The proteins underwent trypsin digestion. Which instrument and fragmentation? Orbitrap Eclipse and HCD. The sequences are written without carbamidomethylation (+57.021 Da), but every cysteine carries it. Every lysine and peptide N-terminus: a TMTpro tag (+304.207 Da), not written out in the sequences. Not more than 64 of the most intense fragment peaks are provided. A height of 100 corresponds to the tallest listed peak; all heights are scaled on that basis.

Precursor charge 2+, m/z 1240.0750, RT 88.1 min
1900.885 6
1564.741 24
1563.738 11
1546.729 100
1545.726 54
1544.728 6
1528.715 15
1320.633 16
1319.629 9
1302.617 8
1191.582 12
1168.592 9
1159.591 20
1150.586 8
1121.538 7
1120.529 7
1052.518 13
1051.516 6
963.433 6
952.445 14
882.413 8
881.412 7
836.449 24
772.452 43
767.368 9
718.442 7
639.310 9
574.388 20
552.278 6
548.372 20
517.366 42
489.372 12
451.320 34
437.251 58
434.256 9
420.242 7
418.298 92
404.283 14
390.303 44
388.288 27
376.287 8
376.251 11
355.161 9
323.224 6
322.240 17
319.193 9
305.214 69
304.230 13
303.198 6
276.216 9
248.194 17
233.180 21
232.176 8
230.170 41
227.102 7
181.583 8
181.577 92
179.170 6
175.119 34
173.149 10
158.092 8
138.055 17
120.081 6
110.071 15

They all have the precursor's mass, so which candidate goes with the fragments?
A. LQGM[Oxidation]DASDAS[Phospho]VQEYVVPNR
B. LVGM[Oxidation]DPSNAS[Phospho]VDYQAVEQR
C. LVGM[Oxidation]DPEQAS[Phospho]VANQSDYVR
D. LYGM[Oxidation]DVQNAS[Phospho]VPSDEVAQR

Select C (LVGM[Oxidation]DPEQAS[Phospho]VANQSDYVR).

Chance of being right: 99%
Annotation:
| m/z | ion |
|---|---|
| 175.119 | y1 +R |
| 437.251 | y3 +YV |
| 552.278 | y4 +D |
| 639.310 | y5 +S |
| 767.368 | y6 +Q |
| 881.412 | y7 +N |
| 952.445 | y8 +A |
| 1051.516 | y9 +V |
| 418.298 | b1 +L |
| 517.366 | b2 +V |
| 574.388 | b3 +G |
| 836.449 | b5 +M[Oxidation]D |
| 158.092 | y1-NH3 |
| 1120.529 | y10-H3PO4 |
| 1191.582 | y11-H3PO4 |
| 1319.629 | y12-H3PO4 |
| 1545.726 | y14-H3PO4 |
| 772.452 | b5-CH4SO |
| 390.303 | a1 |
| 489.372 | a2 |
| 355.161 | int PEQ |
| 305.214 | cleaved tag |
| 1121.538 | y10-H3PO4 iso1 |
| 1546.729 | y14-H3PO4 iso1 |